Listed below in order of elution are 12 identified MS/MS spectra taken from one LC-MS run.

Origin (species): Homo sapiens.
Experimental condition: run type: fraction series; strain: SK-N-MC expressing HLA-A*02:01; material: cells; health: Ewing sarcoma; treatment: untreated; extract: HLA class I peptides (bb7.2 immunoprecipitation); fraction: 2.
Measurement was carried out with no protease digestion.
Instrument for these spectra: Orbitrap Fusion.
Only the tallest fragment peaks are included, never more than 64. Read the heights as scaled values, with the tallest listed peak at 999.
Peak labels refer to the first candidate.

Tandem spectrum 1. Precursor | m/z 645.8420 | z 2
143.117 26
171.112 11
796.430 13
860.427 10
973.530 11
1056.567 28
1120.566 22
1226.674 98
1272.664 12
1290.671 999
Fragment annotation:
y8: 973.530
y9 +M(+15.99): 1120.566
b2 +AV: 171.112
b7: 860.427
y9-CH4SO: 1056.567
b7-CH4SO: 796.430
a2: 143.117
precursor: 1290.671
Top candidate: AVM(+15.99)EERKPLTT
Estimated probability: 0.90
Precursor mass error: +3.5 ppm | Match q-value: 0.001 | Precursor neutral mass: 1289.669 Da

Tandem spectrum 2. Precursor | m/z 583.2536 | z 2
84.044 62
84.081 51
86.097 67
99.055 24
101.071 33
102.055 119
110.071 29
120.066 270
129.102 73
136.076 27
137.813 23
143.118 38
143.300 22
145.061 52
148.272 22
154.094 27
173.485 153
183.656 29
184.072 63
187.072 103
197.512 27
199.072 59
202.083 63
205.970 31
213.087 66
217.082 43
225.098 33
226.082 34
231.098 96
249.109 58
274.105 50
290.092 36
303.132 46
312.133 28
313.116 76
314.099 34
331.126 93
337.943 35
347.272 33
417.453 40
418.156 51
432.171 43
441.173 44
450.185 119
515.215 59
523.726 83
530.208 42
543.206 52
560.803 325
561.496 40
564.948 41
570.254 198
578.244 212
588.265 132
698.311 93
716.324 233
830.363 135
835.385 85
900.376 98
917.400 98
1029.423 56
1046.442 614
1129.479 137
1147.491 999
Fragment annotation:
y1 +T: 120.066
y2 +E: 249.109
y4 +NS: 450.185
y5 +Q: 578.244
y8 +SGI: 835.385
b2 +GS: 145.061
b3 +G: 202.083
b4 +E: 331.126
b5 +S: 418.156
b7 +GI: 588.265
b8 +Q: 716.324
b9 +N: 830.363
b10 +S: 917.400
b11 +E: 1046.442
y1-H2O: 102.055
y2-H2O: 231.098
y4-H2O: 432.171
b3-H2O: 184.072
b4-H2O: 313.116
b7-H2O: 570.254
b8-H2O: 698.311
b10-NH3: 900.376
b11-NH3: 1029.423
a4: 303.132
internal GE: 187.072
internal ES-H2O: 199.072
internal ES: 217.082
internal SGE: 274.105
E-H2O immonium: 84.044
L/I immonium: 86.097
Q immonium: 101.071
Top candidate: GSGESGIQNSET
Estimated probability: 0.99
Precursor mass error: +2.7 ppm | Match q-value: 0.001 | Precursor neutral mass: 1164.493 Da

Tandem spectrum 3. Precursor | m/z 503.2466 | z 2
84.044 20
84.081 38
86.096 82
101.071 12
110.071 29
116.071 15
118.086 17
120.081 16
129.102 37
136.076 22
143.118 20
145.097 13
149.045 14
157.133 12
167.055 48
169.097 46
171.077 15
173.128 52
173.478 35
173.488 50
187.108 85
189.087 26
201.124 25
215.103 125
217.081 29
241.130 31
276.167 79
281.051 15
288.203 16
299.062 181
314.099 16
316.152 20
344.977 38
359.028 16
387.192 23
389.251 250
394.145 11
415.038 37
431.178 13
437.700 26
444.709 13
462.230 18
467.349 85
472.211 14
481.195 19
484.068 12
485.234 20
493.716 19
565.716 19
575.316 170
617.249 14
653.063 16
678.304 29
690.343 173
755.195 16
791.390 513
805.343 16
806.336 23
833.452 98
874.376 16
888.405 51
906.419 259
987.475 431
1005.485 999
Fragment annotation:
y2 +RL: 288.203
y3 +T: 389.251
y5 +AD: 575.316
y6 +D: 690.343
y7 +T: 791.390
y8 +D: 906.419
b2 +VD: 215.103
b3 +T: 316.152
b4 +D: 431.178
b8++: 437.700
y7-H2O++: 387.192
y8-H2O: 888.405
y8-H2O++: 444.709
a2: 187.108
precursor: 1005.485
L/I immonium: 86.096
Top candidate: VDTDADTRL
Estimated probability: 0.99
Precursor mass error: +1.2 ppm | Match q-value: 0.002 | Precursor neutral mass: 1004.479 Da

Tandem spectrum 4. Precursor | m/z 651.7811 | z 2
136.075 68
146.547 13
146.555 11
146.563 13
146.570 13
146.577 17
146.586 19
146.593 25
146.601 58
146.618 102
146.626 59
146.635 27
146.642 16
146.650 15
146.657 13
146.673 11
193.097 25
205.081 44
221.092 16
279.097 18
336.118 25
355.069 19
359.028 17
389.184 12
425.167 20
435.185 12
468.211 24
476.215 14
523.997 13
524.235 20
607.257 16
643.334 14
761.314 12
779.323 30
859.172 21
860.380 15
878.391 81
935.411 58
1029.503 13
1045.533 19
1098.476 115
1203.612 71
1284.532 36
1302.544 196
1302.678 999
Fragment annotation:
y2 +DA: 205.081
y4 +GY: 425.167
y5 +V: 524.235
b3 +IM(+15.99)Q: 389.184
b4 +S: 476.215
b7 +SSE: 779.323
b8 +V: 878.391
b9 +G: 935.411
b10 +Y: 1098.476
b7-H2O: 761.314
b8-H2O: 860.380
precursor: 1302.544
Y immonium: 136.075
Top candidate: IM(+15.99)QSSSEVGYDA
Estimated probability: 0.99
Precursor mass error: +2.4 ppm | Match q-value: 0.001 | Precursor neutral mass: 1301.548 Da

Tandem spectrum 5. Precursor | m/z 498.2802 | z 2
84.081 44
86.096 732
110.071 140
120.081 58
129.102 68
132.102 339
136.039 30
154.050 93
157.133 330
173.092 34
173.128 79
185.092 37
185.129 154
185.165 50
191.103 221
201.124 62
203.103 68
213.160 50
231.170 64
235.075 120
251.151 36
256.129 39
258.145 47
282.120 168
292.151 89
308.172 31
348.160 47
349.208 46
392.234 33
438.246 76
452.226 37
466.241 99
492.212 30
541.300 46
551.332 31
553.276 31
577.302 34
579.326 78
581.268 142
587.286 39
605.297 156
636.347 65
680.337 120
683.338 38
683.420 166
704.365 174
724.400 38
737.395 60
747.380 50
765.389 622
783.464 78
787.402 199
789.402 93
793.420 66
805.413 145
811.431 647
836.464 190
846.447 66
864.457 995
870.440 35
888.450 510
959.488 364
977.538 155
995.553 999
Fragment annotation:
y1 +L: 132.102
y2 +V: 231.170
y7: 724.400
y8 +S: 811.431
b2 +AL: 185.129
b5 +SGH: 466.241
b6 +L: 579.326
b7 +G: 636.347
b8 +E: 765.389
b9 +V: 864.457
y2-H2O: 213.160
y8-H2O: 793.420
b8-H2O: 747.380
b9-H2O: 846.447
a2: 157.133
a5: 438.246
a6: 551.332
a8: 737.395
a9: 836.464
precursor: 995.553
internal LS-CO: 173.128
internal LS: 201.124
internal HL: 251.151
internal LSG: 258.145
internal SGH: 282.120
internal GHL: 308.172
L/I immonium: 86.096
H immonium: 110.071
Top candidate: ALSGHLGEVL
Estimated probability: 0.99
Precursor mass error: +1.1 ppm | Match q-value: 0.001 | Precursor neutral mass: 994.546 Da

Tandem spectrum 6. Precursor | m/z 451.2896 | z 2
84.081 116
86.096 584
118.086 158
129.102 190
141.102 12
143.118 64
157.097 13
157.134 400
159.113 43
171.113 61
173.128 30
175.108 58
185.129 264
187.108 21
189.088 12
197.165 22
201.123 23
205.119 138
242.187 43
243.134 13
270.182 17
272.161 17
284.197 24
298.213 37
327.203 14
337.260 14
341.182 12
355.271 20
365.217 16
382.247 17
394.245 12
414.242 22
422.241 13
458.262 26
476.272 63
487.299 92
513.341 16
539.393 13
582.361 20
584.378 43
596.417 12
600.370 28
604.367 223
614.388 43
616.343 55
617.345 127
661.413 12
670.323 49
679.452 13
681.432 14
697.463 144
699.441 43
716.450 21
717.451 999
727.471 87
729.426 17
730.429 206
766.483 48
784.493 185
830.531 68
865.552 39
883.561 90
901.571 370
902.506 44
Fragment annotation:
y1 +V: 118.086
y2 +S: 205.119
y5 +LGT: 476.272
y6 +K: 604.367
y7 +L: 717.451
y8 +L: 830.531
b2 +AL: 185.129
b3 +L: 298.213
b5 +KL: 539.393
b6 +G: 596.417
b7 +T: 697.463
b8 +S: 784.493
y2-H2O: 187.108
y5-H2O: 458.262
y7-H2O: 699.441
b7-H2O: 679.452
b8-H2O: 766.483
a2: 157.134
precursor: 901.571
internal LG-CO: 143.118
internal LG: 171.113
internal TS: 189.088
internal LK: 242.187
internal LGT: 272.161
internal LLK: 355.271
K-NH3 immonium: 84.081
L/I immonium: 86.096
Top candidate: ALLKLGTSV
Estimated probability: 0.99
Precursor mass error: +0.3 ppm | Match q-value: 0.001 | Precursor neutral mass: 900.565 Da

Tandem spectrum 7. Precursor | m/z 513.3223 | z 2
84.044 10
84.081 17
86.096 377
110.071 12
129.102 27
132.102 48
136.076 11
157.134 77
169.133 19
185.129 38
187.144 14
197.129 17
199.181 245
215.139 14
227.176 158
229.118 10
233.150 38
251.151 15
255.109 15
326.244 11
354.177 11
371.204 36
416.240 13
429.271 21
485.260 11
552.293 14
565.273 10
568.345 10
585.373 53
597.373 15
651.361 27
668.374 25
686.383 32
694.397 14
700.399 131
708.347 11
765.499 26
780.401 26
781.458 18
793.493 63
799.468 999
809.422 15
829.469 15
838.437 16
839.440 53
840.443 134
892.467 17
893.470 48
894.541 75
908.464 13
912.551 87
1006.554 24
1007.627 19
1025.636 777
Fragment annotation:
y1 +L: 132.102
y2 +T: 233.150
y4 +PV: 429.271
y5 +R: 585.373
y6 +D: 700.399
y7 +V: 799.468
y8 +I: 912.551
b2 +LI: 227.176
b3 +V: 326.244
b5 +DR: 597.373
b7 +PV: 793.493
b8 +T: 894.541
y2-H2O: 215.139
y5-NH3: 568.345
y7-H2O: 781.458
a2: 199.181
a7: 765.499
precursor: 1025.636
internal PV-CO: 169.133
internal PV: 197.129
internal VDR: 371.204
L/I immonium: 86.096
Top candidate: LIVDRPVTL
Estimated probability: 0.99
Precursor mass error: +1.9 ppm | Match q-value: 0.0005 | Precursor neutral mass: 1024.630 Da

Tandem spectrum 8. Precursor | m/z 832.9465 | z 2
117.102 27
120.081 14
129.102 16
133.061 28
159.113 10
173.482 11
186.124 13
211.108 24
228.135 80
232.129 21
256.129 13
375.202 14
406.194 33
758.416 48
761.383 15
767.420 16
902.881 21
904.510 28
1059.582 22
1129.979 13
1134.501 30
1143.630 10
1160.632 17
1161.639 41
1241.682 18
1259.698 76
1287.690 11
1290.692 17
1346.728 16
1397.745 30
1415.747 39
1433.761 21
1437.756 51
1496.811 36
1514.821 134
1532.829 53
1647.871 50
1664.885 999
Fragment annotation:
y1 +N: 133.061
y2 +V: 232.129
y4 +SS: 406.194
y9: 904.510
y12 +GSL: 1161.639
y13 +E: 1290.692
y14 +F: 1437.756
b2 +VQ: 228.135
b3 +F: 375.202
b7: 761.383
b10 +GKL: 1059.582
b11 +T: 1160.632
b12 +V: 1259.698
b13 +S: 1346.728
b14 +S: 1433.761
b15 +V: 1532.829
y12-H2O: 1143.630
b2-NH3: 211.108
b12-H2O: 1241.682
b14-H2O: 1415.747
b15-H2O: 1514.821
precursor: 1664.885
F immonium: 120.081
Top candidate: VQFEGSLGKLTVSSVN
Estimated probability: 0.99
Precursor mass error: +0.2 ppm | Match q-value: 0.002 | Precursor neutral mass: 1663.878 Da

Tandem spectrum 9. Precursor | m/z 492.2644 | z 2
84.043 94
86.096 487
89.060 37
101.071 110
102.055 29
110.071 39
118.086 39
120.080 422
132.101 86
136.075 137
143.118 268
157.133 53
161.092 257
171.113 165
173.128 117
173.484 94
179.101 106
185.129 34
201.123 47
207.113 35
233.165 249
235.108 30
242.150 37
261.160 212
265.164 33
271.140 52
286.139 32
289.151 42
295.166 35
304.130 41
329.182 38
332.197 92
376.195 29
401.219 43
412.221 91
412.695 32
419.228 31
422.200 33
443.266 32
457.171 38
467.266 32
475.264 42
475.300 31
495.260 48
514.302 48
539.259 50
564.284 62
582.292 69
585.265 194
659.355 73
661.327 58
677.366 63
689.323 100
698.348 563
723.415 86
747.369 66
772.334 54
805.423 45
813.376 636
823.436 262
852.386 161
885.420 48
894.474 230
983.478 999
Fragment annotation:
y2 +AA: 161.092
y3 +Q: 289.151
b2 +FL: 261.160
b3 +A: 332.197
b4 +Y: 495.260
b5 +S: 582.292
b7 +IQ: 823.436
b8 +A: 894.474
y3-H2O: 271.140
b5-H2O: 564.284
b6-H2O: 677.366
b7-H2O: 805.423
a2: 233.165
a4: 467.266
internal SIQ: 329.182
L/I immonium: 86.096
Q immonium: 101.071
F immonium: 120.080
Y immonium: 136.075
Top candidate: FLAYSIQAA
Estimated probability: 0.99
Precursor mass error: +1.9 ppm | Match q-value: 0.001 | Precursor neutral mass: 982.514 Da

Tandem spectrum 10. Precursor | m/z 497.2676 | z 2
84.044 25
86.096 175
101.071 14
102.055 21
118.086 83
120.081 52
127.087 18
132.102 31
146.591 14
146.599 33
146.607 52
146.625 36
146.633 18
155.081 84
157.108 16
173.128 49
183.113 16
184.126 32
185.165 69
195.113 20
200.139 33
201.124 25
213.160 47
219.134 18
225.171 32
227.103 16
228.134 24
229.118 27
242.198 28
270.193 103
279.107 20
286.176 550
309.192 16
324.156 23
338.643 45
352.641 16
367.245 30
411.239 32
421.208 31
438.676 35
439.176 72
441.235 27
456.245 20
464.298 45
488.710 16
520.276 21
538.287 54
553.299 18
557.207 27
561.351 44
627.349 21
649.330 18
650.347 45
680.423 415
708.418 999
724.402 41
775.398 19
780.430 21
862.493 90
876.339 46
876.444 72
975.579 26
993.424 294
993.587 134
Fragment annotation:
y1 +V: 118.086
y4 +PPE: 441.235
y5 +P: 538.287
b2 +NL: 228.134
b4 +LD: 456.245
b5 +P: 553.299
b6 +P: 650.347
b8 +PE: 876.444
y2-H2O: 229.118
y5-H2O: 520.276
a2: 200.139
E-H2O immonium: 84.044
L/I immonium: 86.096
E immonium: 102.055
Top candidate: NLLDPPPEV
Estimated probability: 0.90
Precursor mass error: +2.8 ppm | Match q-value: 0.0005 | Precursor neutral mass: 992.521 Da
Looks chimeric with: RLPPPFPGL, 2+, precursor 497.30. Ions: y1 132.102, b2 270.193, y3 286.176, b3 367.245, b4 464.298, b5 561.351, y6 627.349, b6 708.418, y7 724.402, b8 862.493

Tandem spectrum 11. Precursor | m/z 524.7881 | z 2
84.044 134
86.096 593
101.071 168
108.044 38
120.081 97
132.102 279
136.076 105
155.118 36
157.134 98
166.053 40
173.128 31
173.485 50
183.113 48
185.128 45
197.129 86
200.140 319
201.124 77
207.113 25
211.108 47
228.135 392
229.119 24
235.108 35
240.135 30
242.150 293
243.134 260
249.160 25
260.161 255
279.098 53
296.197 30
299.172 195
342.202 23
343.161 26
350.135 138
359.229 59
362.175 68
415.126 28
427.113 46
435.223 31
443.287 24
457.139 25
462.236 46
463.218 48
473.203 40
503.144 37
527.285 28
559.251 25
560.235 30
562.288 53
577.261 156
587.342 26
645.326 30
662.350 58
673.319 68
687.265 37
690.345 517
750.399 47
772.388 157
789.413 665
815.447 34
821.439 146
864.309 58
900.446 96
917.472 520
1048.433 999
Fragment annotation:
y1 +L: 132.102
y2 +Q: 260.161
y3 +V: 359.229
y5 +DI: 587.342
y6 +Y: 750.399
y7 +A: 821.439
b2 +NL: 228.135
b3 +A: 299.172
b4 +Y: 462.236
b5 +D: 577.261
b6 +I: 690.345
b7 +V: 789.413
b8 +Q: 917.472
y2-H2O: 242.150
y2-NH3: 243.134
y3-NH3: 342.202
b2-NH3: 211.108
b5-H2O: 559.251
b5-NH3: 560.235
b6-NH3: 673.319
b7-NH3: 772.388
b8-NH3: 900.446
a2: 200.140
a6: 662.350
internal LA-CO: 157.134
internal LA: 185.128
internal DI-CO: 201.124
internal AY-CO: 207.113
internal DI: 229.119
internal AY: 235.108
internal YD: 279.098
internal AYD: 350.135
internal LAYD: 463.218
Q-NH3 immonium: 84.044
L/I immonium: 86.096
Q immonium: 101.071
Y immonium: 136.076
Top candidate: NLAYDIVQL
Estimated probability: 0.99
Precursor mass error: +1.5 ppm | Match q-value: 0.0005 | Precursor neutral mass: 1047.562 Da

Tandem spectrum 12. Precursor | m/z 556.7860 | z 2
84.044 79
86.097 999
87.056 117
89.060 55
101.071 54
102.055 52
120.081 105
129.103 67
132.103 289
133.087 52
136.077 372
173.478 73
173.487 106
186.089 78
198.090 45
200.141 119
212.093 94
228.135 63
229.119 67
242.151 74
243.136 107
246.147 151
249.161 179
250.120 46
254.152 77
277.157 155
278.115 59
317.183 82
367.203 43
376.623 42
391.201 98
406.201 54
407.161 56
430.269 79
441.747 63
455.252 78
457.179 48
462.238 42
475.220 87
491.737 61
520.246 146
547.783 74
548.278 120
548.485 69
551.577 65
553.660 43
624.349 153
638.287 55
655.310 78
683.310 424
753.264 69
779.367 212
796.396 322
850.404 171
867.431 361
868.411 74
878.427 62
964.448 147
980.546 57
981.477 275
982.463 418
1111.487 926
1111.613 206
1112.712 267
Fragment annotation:
y1 +L: 132.103
y2 +N: 246.147
y3 +A: 317.183
y4 +L: 430.269
b2 +YL: 277.157
b3 +E: 406.201
b4 +N: 520.246
b5 +Y: 683.310
b6 +L: 796.396
b7 +A: 867.431
b8 +N: 981.477
y2-H2O: 228.135
y2-NH3: 229.119
b6-NH3: 779.367
b7-NH3: 850.404
b8-NH3: 964.448
a2: 249.161
a5: 655.310
precursor-H2O++: 547.783
precursor-NH3++: 548.278
internal AN: 186.089
internal LE: 243.136
internal NY-CO: 250.120
internal NY: 278.115
internal NYL: 391.201
internal ENY: 407.161
internal NYLA: 462.238
E-H2O immonium: 84.044
L/I immonium: 86.097
N immonium: 87.056
E immonium: 102.055
Y immonium: 136.077
Top candidate: YLENYLANL
Estimated probability: 0.99
Precursor mass error: +2.2 ppm | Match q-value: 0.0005 | Precursor neutral mass: 1111.557 Da